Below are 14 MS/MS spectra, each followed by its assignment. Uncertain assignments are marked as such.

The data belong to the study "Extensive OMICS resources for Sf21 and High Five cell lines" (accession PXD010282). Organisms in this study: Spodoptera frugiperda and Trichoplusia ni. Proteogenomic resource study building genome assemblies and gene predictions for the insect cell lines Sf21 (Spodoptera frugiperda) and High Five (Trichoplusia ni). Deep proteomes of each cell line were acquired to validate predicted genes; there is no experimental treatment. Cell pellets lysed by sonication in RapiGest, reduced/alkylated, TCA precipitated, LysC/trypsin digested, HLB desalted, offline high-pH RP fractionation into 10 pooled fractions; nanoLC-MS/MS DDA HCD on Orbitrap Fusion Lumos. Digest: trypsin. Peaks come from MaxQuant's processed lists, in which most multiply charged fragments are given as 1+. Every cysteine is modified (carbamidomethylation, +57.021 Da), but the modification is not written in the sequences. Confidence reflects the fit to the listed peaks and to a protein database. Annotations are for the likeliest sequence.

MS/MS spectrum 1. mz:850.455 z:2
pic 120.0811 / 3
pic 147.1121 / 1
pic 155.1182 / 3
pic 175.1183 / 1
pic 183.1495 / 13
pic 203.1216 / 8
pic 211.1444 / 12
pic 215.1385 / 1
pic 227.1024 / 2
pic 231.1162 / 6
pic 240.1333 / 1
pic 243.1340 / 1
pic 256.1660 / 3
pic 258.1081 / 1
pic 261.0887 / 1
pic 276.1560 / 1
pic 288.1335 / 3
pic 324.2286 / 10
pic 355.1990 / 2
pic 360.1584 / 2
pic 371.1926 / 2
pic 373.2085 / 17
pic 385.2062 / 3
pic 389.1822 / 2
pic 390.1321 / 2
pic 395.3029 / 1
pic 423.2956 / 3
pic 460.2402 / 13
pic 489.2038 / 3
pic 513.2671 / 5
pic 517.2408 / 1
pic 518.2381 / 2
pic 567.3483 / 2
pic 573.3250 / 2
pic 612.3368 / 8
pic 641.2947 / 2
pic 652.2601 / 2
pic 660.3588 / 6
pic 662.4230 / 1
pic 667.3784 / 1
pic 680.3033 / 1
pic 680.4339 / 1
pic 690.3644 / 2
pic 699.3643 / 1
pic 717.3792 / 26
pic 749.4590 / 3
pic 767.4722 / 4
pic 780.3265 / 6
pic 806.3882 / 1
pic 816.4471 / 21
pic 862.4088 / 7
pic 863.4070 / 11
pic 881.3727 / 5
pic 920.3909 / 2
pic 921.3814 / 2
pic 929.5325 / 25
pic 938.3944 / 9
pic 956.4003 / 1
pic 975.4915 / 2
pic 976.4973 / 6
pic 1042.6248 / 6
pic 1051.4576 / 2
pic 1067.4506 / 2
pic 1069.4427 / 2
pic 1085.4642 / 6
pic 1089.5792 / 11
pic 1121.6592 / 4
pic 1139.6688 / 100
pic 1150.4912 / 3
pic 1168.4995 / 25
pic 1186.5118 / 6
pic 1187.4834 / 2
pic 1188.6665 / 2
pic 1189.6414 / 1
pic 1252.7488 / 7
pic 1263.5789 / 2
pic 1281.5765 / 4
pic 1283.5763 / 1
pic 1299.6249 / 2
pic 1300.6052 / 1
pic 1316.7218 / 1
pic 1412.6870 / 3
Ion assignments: y1 +R (175.12); y5 (690.36); y7 +GD (862.41); y8 +I (975.49); b2 +(+43.01)-VI (256.17); b3 +E (385.21); b4 +Q (513.27); b5 +V (612.34); b11 (1299.62)
Top candidate: (+43.01)-VIEQVLIGDECLIR (40%) or anything else (60%)

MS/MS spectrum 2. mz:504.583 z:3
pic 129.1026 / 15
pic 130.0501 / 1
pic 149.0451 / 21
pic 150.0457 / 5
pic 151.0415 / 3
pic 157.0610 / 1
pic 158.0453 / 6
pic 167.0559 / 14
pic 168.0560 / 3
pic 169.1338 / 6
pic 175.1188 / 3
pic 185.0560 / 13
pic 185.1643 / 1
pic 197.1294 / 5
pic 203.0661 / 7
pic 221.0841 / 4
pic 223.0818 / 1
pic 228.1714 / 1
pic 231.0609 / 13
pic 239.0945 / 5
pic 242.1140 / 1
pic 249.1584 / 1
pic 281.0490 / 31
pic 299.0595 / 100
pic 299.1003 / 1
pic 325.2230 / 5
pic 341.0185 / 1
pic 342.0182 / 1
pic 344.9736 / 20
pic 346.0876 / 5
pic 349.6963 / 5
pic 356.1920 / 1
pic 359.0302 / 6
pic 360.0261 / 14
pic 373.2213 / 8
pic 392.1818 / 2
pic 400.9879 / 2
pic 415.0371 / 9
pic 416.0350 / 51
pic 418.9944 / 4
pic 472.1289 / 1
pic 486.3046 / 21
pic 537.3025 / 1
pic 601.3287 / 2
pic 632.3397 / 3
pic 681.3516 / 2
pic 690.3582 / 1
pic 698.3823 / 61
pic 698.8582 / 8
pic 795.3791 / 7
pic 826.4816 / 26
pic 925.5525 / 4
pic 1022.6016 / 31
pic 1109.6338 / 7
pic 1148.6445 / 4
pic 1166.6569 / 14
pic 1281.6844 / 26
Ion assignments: y1 +R (175.12); y3 +PT (373.22); y4 +L (486.30); y5 +D (601.33); y6 +P (698.38); y6 2+ (349.70); y7 +K (826.48); y8 +V (925.55); y9 +P (1022.60); y10 +S (1109.63); y11 +G (1166.66); y12 +D (1281.68); y13 2+ +D (698.86); b2 +N(+0.98)D (231.06); b3 +D (346.09); y3-NH3 (356.19); y6-NH3 (681.35); y11-H2O (1148.64); y12-H2O 2+ (632.34); b5-H2O (472.13); a2 (203.07); internal-PV-CO (169.13); internal-PV (197.13); internal-VK (228.17); internal-GSP (242.11); internal-PVK (325.22); internal-PVKPD (537.30)
Top candidate: N(+0.98)DDGSPVKPDLPTR (98%)

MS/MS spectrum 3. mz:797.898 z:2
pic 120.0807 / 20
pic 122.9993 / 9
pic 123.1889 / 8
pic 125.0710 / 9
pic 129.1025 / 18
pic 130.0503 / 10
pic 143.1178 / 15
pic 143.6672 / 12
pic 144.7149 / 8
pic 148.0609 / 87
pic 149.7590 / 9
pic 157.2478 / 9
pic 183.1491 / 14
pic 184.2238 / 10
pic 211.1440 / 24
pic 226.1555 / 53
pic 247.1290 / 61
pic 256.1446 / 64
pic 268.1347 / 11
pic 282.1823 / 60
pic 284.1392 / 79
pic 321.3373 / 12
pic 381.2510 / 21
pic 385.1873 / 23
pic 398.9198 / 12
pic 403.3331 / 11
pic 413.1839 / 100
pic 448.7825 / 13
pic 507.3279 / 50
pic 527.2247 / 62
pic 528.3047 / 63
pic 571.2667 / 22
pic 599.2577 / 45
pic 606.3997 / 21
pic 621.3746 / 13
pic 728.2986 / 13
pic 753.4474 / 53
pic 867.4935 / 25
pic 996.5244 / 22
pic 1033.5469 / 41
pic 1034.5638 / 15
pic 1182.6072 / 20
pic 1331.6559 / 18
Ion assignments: y1 +E (148.06); y2 +V (247.13); y5 +PLA (528.30); y7 +PK (753.45); y8 +N (867.49); y9 +E (996.52); y10 +W (1182.61); b4 (413.18); b5 +W (599.26); b6 +E (728.30); y1-H2O (130.05); b12-NH3 (1331.66); a4 (385.19); a5 (571.27); internal-PL-CO (183.15); internal-PL (211.14); internal-PK (226.16); internal-PW-CO (256.14); internal-PLA (282.18); internal-PW (284.14); internal-PLAV (381.25); internal-PKPLA (507.33); internal-PWEN (527.22); internal-PKPLAV (606.40); imm(F) (120.08)
Top candidate: (-18.01)-EGFPWENPKPLAVE (75%) or anything else (25%)

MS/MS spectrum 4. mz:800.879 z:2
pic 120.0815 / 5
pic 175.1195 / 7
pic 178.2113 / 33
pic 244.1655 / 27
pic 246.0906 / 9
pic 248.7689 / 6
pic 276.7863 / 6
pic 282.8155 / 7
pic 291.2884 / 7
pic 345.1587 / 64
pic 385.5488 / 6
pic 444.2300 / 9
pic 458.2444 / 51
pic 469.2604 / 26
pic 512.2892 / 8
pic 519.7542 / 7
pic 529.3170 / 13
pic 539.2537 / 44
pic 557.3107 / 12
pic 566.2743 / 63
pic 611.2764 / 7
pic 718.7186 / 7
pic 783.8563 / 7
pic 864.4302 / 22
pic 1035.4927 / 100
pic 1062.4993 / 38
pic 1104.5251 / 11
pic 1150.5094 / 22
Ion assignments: y1 +R (175.12); y5 (539.25); y8 +PID (864.43); y10 +GN (1035.49); y11 +N(+0.98) (1150.51); b4 (566.27); b9 (1062.50); imm(F) (120.08)
Top candidate: FFRN(+0.98)GNPIDYSGGR (90%)

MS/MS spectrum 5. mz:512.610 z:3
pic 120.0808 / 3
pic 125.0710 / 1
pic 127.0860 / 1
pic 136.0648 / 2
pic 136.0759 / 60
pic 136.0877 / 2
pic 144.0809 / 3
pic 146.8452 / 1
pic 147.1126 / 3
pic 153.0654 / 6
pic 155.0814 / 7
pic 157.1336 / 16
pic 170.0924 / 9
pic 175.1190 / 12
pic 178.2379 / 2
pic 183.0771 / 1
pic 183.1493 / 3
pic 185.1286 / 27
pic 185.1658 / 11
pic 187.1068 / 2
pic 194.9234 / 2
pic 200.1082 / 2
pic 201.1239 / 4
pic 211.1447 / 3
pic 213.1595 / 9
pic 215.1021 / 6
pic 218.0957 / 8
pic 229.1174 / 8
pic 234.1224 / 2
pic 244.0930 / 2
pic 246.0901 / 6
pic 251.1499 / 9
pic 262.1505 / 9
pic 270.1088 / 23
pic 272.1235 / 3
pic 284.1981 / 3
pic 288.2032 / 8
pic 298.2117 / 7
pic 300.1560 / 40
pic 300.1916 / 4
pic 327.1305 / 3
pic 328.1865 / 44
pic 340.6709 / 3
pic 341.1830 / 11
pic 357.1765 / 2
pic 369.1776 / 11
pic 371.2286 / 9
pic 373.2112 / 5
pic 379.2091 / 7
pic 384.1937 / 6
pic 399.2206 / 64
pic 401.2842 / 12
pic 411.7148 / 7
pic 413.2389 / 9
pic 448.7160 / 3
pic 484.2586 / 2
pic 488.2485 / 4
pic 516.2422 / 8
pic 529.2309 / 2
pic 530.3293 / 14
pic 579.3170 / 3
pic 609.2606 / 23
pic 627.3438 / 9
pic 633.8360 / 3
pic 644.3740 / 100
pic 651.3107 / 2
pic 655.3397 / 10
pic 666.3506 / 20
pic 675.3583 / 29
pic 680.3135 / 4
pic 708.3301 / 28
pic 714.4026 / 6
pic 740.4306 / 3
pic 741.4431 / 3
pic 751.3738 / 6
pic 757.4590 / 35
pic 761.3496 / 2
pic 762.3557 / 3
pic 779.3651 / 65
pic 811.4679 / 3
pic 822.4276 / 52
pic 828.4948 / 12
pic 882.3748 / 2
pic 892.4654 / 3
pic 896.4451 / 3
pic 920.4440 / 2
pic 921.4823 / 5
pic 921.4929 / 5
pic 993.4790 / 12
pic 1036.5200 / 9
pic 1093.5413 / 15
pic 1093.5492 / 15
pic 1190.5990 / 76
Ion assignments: y1 +R (175.12); y2 +I (288.20); y3 +L (401.28); y4 +E (530.33); y5 +N (644.37); y6 +I (757.46); y7 +A (828.49); y10 2+ +N(+0.98)DV (579.32); b2 +LH (251.15); b3 +Q (379.21); b5 +N(+0.98)D (609.26); b6 +V (708.33); b7 +A (779.37); y5-NH3 (627.34); y6-NH3 (740.43); y7-NH3 (811.47); b7-H2O (761.35); a7 (751.37); internal-VAI (284.20); internal-INE (357.18); internal-DVAI (399.22)
Top candidate: LHQN(+0.98)DVAINELIR (98%)

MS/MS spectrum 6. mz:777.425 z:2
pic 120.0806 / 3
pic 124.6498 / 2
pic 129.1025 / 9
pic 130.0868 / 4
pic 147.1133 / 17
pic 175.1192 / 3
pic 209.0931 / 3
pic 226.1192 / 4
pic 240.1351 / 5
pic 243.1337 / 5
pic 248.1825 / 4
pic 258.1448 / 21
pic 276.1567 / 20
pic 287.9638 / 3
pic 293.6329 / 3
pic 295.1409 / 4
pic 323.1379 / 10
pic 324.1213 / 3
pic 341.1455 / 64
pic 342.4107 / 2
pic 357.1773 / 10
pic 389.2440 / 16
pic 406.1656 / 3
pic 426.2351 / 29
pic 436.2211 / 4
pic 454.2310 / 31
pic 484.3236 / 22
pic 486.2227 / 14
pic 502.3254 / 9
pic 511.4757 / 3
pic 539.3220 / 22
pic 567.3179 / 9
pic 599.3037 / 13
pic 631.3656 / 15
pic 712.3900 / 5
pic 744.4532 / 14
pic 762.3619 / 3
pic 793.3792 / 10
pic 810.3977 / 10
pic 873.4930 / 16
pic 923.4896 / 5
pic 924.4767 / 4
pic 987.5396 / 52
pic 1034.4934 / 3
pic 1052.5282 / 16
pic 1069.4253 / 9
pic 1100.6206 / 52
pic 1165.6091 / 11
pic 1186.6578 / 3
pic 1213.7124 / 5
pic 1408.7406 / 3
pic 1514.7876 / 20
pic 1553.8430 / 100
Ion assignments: y1 +K (147.11); y2 +E (276.16); y3 +L (389.24); y4 +L (502.33); y5 +E (631.37); y6 +I (744.45); y7 +E (873.49); y8 +N (987.54); y9 +L (1100.62); y10 +I (1213.71); b2 +KN(-17.03) (226.12); b3 +D (341.15); b4 +I (454.23); b5 +L (567.32); b7 +NE (810.40); b8 +I (923.49); b9 +E (1052.53); b10 +L (1165.61); y1-H2O (129.10); y1-NH3 (130.09); y2-H2O (258.14); y12-NH3 (1408.74); b2-NH3 (209.09); b3-H2O (323.14); b3-NH3 (324.12); b4-H2O (436.22); b7-NH3 (793.38); a4 (426.24); a5 (539.32); parent (1553.84); internal-EI (243.13); internal-LNE (357.18); internal-NEIE (486.22)
Top candidate: KN(-17.03)DILNEIELLEK (75%) or anything else (25%)

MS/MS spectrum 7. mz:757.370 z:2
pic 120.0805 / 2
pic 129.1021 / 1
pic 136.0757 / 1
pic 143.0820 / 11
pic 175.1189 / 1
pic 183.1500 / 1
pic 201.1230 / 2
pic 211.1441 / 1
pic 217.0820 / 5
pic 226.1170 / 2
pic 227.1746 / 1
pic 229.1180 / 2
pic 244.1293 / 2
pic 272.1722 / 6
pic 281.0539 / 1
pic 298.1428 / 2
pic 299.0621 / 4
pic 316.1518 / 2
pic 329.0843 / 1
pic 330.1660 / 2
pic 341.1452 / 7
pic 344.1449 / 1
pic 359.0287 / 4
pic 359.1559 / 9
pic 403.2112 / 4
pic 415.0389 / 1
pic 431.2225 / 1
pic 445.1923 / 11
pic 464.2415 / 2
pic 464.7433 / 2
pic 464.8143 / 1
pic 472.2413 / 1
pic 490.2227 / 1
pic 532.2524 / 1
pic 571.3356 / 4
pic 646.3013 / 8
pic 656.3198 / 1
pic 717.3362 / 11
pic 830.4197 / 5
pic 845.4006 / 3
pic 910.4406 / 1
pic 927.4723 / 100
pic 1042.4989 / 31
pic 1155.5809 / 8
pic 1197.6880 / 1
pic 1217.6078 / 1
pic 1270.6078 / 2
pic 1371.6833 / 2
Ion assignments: y1 +R (175.12); y2 +P (272.17); y3 +M (403.21); y4 +E (532.25); y5 +N (646.30); y6 +A (717.34); y7 +L (830.42); y8 +P (927.47); y8 2+ (464.24); y9 +D (1042.50); y10 +L (1155.58); y11 +D (1270.61); b1 +(+43.01)-V (143.08); b2 +T (244.13); b3 +D (359.16); b4 +L (472.24); y8-NH3 (910.44); b2-H2O (226.12); b3-H2O (341.15); internal-PL-CO (183.15); internal-DL-CO (201.12); internal-PL (211.14); internal-TD (217.08); internal-DL (229.12); internal-TDL (330.17); internal-DLD (344.14); internal-TDLD (445.19)
Top candidate: (+43.01)-VTDLDPLANEMPR (85%) or anything else (15%)

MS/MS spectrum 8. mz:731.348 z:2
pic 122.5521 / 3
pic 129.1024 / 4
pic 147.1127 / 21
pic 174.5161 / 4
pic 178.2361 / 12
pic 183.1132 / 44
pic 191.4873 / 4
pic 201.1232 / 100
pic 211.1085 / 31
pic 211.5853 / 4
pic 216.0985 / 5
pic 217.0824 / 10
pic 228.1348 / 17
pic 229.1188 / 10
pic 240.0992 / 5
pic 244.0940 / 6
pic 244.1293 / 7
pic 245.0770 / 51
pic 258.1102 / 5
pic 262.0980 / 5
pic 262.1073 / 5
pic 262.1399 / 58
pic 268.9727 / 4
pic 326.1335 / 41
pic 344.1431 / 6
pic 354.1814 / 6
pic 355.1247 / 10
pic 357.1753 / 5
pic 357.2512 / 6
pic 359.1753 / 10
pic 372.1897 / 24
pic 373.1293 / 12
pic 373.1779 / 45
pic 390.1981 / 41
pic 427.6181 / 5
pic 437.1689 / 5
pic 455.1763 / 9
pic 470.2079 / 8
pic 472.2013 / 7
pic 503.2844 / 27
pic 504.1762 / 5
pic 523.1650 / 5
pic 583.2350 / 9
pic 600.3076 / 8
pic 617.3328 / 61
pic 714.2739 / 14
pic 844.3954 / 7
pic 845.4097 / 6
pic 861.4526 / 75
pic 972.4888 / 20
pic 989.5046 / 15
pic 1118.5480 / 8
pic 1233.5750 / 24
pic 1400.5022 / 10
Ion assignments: y1 +K (147.11); y2 +N(+0.98) (262.14); y3 +Q (390.20); y4 +I (503.28); y5 +N (617.33); y7 +ML (861.45); y8 +Q (989.50); y9 +E (1118.55); y10 +D (1233.58); b2 +EV (229.12); b3 +D (344.14); y1-H2O (129.10); y2-H2O (244.13); y3-H2O (372.19); y3-NH3 (373.18); y5-NH3 (600.31); y8-NH3 (972.49); b2-H2O (211.11); b3-H2O (326.13); b4-H2O (455.18); b5-H2O (583.24); b6-H2O (714.27); a2 (201.12); internal-QN(+0.98)-CO (216.10); internal-DE-CO (217.08); internal-LN (228.13); internal-EQ-H2O (240.10); internal-QN(+0.98) (244.09); internal-DE (245.08); internal-EQ (258.11); internal-IQN(+0.98) (357.18); internal-MLN (359.18); internal-VDEQ (472.20); internal-DEQM (504.18)
Top candidate: EVDEQMLNIQN(+0.98)K (99%)

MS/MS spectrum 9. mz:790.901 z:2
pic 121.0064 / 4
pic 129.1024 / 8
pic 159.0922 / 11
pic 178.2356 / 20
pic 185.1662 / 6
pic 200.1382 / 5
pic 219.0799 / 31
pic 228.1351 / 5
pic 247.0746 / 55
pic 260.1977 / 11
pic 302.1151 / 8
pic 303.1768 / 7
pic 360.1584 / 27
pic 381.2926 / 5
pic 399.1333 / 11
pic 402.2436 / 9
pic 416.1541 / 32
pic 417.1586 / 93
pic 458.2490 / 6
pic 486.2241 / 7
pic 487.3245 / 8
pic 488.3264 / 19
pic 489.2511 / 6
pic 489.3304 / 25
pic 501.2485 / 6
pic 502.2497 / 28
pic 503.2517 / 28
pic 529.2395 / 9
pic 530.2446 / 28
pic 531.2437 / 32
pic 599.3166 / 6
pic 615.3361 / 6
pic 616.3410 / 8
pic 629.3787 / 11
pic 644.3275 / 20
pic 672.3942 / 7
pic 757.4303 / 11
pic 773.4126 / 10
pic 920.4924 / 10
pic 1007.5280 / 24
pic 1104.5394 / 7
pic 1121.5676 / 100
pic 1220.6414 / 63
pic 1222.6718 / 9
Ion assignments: y2 +QR (303.18); y3 +V (402.24); y6 +QNL (757.43); y7 +Y (920.49); y8 +S (1007.53); y9 +N (1121.57); y10 +V (1220.64); b2 +DM (247.07); b3 +I (360.16); y9-NH3 (1104.54); a2 (219.08); internal-NL-CO (200.14); internal-NL (228.14)
Top candidate: DMIVNSYQNLVQR with an M+1 precursor (99%)

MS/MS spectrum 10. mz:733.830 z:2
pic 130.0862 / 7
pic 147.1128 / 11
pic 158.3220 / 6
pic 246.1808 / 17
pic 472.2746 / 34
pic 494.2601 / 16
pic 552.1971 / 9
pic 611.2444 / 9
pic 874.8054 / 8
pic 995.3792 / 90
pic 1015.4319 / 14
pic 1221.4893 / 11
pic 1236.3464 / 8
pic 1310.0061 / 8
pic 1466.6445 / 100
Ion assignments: y1 +K (147.11); y2 +V (246.18); y4 +PE (472.27); y8 (1015.43); b9 (995.38); b11 +PE (1221.49); b11 2+ (611.24); y1-NH3 (130.09); parent (1466.64)
Top candidate: AATAHYENDPEVK and a sodium ion in place of a proton (+21.982 Da), position not fixed by the fragments (40%) or anything else (60%)

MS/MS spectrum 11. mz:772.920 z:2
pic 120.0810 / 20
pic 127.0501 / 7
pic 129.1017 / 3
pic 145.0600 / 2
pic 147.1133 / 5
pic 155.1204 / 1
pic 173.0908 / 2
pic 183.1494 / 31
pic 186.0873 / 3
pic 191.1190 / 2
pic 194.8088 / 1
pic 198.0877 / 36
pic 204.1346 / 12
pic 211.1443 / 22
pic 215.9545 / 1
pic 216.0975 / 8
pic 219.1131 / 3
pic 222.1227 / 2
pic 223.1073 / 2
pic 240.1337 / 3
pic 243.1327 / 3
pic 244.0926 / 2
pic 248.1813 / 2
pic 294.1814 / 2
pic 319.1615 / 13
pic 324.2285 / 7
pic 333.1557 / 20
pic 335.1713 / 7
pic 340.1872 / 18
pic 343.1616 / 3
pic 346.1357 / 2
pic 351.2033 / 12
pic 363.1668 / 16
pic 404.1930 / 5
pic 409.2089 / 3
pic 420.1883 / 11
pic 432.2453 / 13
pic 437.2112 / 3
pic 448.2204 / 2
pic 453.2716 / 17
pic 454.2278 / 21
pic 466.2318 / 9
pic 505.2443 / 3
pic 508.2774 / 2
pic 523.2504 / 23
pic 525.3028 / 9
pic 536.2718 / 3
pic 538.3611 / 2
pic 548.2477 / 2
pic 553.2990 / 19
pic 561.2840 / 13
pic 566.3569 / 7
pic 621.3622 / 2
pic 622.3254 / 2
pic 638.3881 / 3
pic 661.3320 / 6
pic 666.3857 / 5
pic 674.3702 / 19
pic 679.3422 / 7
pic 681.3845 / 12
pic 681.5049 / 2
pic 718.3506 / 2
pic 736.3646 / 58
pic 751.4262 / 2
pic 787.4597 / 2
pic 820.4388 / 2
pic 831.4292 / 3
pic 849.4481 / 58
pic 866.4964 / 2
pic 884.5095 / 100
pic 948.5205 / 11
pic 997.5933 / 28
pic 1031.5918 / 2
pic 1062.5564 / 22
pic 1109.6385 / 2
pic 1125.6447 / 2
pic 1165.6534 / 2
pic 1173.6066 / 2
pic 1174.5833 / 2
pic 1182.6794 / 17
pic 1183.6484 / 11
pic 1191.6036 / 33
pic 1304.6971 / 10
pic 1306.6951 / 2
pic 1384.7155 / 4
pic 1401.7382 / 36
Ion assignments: y1 +K (147.11); y2 +G (204.13); y3 +D (319.16); y4 +I (432.25); y5 +E (561.28); y6 +L (674.37); y7 +I (787.46); y8 +P (884.51); y9 +L (997.59); y10 +Q (1125.64); y11 +G (1182.68); b1 +(+43.01)-T (145.06); b2 +A (216.10); b3 +F (363.17); b4 +G (420.19); b5 +Q (548.25); b6 +L (661.33); y1-H2O (129.10); y8-H2O (866.50); y11-NH3 (1165.65); b2-H2O (198.09); a3 (335.17); internal-LPI (324.23); internal-FGQ (333.16); internal-AFGQ (404.19); internal-PILE (453.27); internal-PILEI (566.36); internal-PILEID (681.38); imm(F) (120.08)
Top candidate: (+43.01)-TAFGQLPILEIDGK (90%)

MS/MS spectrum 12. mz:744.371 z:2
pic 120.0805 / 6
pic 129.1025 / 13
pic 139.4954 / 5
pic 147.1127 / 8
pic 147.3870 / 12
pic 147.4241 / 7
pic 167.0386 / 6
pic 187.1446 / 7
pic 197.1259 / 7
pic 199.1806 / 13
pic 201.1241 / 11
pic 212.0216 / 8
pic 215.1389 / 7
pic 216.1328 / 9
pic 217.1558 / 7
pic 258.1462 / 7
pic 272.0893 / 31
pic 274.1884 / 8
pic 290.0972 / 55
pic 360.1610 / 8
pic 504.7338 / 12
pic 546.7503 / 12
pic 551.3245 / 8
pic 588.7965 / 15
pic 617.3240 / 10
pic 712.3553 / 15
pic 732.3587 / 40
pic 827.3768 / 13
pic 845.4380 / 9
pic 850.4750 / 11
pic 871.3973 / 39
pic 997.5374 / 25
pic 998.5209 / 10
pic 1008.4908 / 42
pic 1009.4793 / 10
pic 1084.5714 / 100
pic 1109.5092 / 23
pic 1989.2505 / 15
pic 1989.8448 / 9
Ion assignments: y1 +K (147.11); y4 +EFK (551.32); y7 +DAL (850.48); y8 +F (997.54); y9 +S (1084.57); b3 +SSD (290.10); y1-H2O (129.10); b3-H2O (272.09); imm(F) (120.08)
Top candidate: SSDLSFDALEFKK with an M+1 precursor (90%)

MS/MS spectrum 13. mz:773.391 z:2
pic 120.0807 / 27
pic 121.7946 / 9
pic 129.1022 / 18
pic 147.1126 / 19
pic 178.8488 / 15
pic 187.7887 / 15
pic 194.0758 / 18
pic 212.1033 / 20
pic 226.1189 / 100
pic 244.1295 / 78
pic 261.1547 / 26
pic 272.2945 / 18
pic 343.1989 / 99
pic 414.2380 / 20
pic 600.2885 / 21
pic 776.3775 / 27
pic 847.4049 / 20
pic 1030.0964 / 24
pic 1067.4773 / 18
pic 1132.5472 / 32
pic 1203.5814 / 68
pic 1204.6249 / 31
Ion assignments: y1 +K (147.11); y2 +N (261.15); y7 (776.38); y8 +A (847.40); y11 +GEV (1132.55); y12 +A (1203.58); b2 +(+43.01)-SL (244.13); b3 +V (343.20); b4 +A (414.24); b6 +GE (600.29); y1-H2O (129.10); b2-H2O (226.12)
Top candidate: (+43.01)-SLVAGEVADATDINK (90%)

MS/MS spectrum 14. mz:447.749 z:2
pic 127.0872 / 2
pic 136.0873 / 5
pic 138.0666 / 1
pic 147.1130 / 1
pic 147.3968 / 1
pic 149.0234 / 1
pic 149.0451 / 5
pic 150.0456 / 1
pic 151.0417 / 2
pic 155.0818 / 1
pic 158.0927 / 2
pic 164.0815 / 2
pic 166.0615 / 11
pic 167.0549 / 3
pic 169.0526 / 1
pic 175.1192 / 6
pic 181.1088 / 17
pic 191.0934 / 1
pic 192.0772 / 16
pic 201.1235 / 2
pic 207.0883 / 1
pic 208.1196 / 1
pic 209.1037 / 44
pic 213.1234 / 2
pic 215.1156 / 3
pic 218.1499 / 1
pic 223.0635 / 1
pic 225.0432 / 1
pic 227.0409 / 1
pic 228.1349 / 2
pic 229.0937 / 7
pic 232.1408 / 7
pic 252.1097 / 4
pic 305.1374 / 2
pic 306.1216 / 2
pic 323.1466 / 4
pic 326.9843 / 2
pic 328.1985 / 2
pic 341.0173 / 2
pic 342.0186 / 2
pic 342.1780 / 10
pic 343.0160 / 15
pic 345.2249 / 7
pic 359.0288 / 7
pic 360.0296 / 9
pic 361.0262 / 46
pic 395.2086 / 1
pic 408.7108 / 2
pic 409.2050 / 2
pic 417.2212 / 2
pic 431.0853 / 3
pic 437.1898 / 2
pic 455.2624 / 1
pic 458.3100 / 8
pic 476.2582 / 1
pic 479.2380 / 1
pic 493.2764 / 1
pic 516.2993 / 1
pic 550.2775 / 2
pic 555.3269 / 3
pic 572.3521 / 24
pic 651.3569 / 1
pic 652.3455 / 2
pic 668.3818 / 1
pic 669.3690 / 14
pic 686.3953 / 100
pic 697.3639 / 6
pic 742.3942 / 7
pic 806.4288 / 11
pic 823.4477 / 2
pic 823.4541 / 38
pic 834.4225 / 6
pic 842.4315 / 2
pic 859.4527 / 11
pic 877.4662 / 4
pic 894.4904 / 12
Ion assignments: y1 +R (175.12); y2 +G (232.14); y3 +I (345.22); y4 +L (458.31); y5 +N (572.35); y6 +N (686.40); y7 +H (823.45); b2 +AH (209.10); b3 +N (323.15); b4 +N (437.19); b5 +L (550.28); y1-NH3 (158.09); y2-NH3 (215.12); y3-NH3 (328.20); y5-NH3 (555.33); y6-NH3 (669.37); y7-NH3 (806.43); b2-H2O (191.09); b3-H2O (305.14); b3-NH3 (306.12); a2 (181.11); parent (894.49); internal-NL (228.13); internal-NN (229.09); internal-HN (252.11); internal-NNL (342.18); internal-NNLI (455.26); internal-HNNL (479.24)
Top candidate: AHNNLIGR (99%)